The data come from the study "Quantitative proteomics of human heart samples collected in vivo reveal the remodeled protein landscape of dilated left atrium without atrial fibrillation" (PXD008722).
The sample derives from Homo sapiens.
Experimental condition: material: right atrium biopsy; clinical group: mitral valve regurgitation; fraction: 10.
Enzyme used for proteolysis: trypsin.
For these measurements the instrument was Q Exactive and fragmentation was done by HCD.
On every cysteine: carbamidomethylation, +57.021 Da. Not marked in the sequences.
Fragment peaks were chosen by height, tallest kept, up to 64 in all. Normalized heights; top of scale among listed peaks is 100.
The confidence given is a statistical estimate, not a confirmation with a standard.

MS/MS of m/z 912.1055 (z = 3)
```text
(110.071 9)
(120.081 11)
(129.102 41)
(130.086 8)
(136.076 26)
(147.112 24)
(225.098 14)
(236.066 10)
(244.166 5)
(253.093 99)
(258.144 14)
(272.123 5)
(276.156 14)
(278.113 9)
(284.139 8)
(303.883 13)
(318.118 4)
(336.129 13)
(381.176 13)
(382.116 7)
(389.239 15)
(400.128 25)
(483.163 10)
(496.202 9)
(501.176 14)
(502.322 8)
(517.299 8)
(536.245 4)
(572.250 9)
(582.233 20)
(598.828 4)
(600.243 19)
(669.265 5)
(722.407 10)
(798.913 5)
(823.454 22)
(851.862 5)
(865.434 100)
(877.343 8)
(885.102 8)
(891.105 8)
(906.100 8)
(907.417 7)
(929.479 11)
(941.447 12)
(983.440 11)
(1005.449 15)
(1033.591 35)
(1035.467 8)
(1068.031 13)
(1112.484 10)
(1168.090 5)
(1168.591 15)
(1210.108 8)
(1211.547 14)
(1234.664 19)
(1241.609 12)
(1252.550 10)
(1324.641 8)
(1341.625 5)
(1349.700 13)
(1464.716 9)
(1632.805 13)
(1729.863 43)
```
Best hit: DHM[Oxidation]TVSW[Trp->Kynurenin]KPPADDGGSPITGYLLEK
Match probability: 90%
PTMs: oxidation on M3 and oxidation to kynurenine on W7; Elemental formula: C120H184N30O41S; Mass error: -0.3 ppm; Backbone bonds with an ion: 18 of 24; Neutral mass: 2733.295 Da; Order not shown by the fragments: D1-H2, S6-W7, P10-A11, G14-S16, P17-I18
Fragment assignments:
```text
(110.071 9) imm(H)
(120.081 11) unknown
(129.102 41) y1-H2O
(130.086 8) y1-NH3
(136.076 26) imm(Y)
(147.112 24) y1
(225.098 14) a2
(236.066 10) unknown
(244.166 5) unknown
(253.093 99) b2
(258.144 14) y2-H2O
(272.123 5) unknown
(276.156 14) y2
(278.113 9) internal SW[Trp->Kynurenin]
(284.139 8) unknown
(303.883 13) unknown
(318.118 4) unknown
(336.129 13) b3-CH4SO
(381.176 13) internal PPAD
(382.116 7) b3-H2O
(389.239 15) y3
(400.128 25) b3
(483.163 10) b4-H2O
(496.202 9) internal PPADD
(501.176 14) b4
(502.322 8) y4
(517.299 8) y9^2
(536.245 4) b5-CH4SO
(572.250 9) a5
(582.233 20) b5-H2O
(598.828 4) unknown
(600.243 19) b5
(669.265 5) b6-H2O
(722.407 10) y6
(798.913 5) unknown
(823.454 22) y7
(851.862 5) unknown
(865.434 100) y17^2
(877.343 8) b7
(885.102 8) unknown
(891.105 8) unknown
(906.100 8) prec-H2O^3
(907.417 7) unknown
(929.479 11) y18^2
(941.447 12) b8-CH4SO
(983.440 11) unknown
(1005.449 15) b8
(1033.591 35) y9
(1035.467 8) b20^2
(1068.031 13) y20^2
(1112.484 10) unknown
(1168.090 5) y22^2
(1168.591 15) unknown
(1210.108 8) unknown
(1211.547 14) unknown
(1234.664 19) y12
(1241.609 12) y23^2
(1252.550 10) unknown
(1324.641 8) unknown
(1341.625 5) unknown
(1349.700 13) y13
(1464.716 9) y14
(1632.805 13) y16
(1729.863 43) y17
```